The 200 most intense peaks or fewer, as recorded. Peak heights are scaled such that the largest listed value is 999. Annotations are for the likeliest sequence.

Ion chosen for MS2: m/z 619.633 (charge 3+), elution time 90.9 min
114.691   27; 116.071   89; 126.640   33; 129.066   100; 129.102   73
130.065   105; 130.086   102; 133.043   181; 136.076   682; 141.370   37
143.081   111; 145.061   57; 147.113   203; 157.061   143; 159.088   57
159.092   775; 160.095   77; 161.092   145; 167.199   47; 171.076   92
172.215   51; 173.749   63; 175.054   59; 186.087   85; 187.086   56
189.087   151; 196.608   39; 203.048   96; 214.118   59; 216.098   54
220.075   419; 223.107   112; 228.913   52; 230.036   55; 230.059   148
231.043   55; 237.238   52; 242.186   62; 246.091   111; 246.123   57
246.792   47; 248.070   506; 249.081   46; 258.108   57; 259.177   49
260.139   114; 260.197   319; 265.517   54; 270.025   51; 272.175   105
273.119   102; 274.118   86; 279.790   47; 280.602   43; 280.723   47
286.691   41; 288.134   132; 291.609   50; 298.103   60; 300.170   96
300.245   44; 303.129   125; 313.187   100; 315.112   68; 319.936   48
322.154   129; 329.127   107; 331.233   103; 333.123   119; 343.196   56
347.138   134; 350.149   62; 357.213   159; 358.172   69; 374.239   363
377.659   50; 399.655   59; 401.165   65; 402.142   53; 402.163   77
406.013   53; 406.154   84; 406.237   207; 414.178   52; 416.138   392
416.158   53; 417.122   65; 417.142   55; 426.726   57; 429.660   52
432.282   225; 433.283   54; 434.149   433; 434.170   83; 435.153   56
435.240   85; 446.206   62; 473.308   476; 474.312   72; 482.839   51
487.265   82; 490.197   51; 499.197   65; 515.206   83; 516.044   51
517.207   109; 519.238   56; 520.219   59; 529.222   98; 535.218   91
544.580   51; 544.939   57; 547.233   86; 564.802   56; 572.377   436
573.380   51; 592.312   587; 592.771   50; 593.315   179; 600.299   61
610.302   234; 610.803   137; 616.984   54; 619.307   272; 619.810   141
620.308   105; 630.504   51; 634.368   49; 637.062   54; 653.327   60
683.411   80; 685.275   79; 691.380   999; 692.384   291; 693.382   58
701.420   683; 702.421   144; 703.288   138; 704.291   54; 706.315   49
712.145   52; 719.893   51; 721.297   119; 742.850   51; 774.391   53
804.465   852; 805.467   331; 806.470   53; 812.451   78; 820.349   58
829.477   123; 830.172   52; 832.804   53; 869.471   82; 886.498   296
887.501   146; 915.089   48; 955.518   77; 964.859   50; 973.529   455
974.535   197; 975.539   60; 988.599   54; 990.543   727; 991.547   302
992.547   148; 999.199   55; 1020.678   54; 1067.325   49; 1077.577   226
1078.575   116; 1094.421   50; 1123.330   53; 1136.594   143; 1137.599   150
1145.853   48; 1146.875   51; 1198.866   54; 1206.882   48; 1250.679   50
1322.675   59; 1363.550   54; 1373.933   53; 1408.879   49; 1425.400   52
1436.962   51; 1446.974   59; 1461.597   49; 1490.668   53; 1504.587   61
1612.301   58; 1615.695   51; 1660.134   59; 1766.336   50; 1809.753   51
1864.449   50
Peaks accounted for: 147.11: y1 +K | 260.20: y2 +L | 374.24: y3 +N | 473.31: y4 +V | 572.38: y5 +V | 286.69: y5 2+ | 701.42: y6 +E | 829.48: y7 +Q | 886.50: y8 +G | 973.53: y9 +S | 487.27: y9 2+ | 1136.59: y10 +Y | 1322.68: y11 +W | 189.09: b2 +ST | 303.13: b3 +N | 434.17: b4 +M | 535.22: b5 +T | 721.30: b6 +W | 129.10: y1-H2O | 130.09: y1-NH3 | 242.19: y2-H2O | 357.21: y3-NH3 | 683.41: y6-H2O | 812.45: y7-NH3 | 406.24: y7-H2O 2+ | 869.47: y8-NH3 | 435.24: y8-NH3 2+ | 955.52: y9-H2O | 653.33: y11-NH3 2+ | 171.08: b2-H2O | 416.16: b4-H2O | 517.21: b5-H2O | 703.29: b6-H2O | 161.09: a2 | 145.06: SG internal | 186.09: GQ internal | 214.12: VN internal | 216.10: TN internal | 246.09: NM internal | 258.11: QE internal | 260.14: TW-CO internal | 273.12: SGQ internal | 288.13: TW internal | 313.19: VVN internal | 322.15: WY-CO internal | 329.13: TNM-H2O internal | 347.14: TNM internal | 350.15: WY internal | 402.16: SGQE internal | 136.08: imm(Y) | 159.09: imm(W) | 160.10: imm(W) isotope | 474.31: y4 isotope | 573.38: y5 isotope | 702.42: y6 isotope | 704.29: b6-H2O isotope | 887.50: y8 isotope | 974.54: y9 isotope | 975.54: y9 2nd isotope | 1137.60: y10 isotope
Sequences that fit:
1) STNMTWYSGQEVVNLK	secure, 99%
Molecular formula: C81H125N21O27S; Monoisotopic mass: 1855.8774 Da; Matched intensity: 40%; Cleavages seen: 14 of 15; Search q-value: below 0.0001; Observed mass: 1855.877 Da; Order taken from the database: S1-T2

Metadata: The sample derives from Chlamydomonas reinhardtii. Experimental condition: material: soluble secretome of mating gametes; extract: SDS-PAGE gel slice, tryptic digest. The peptides result from digestion with trypsin. Note that the instrument was Orbitrap Fusion.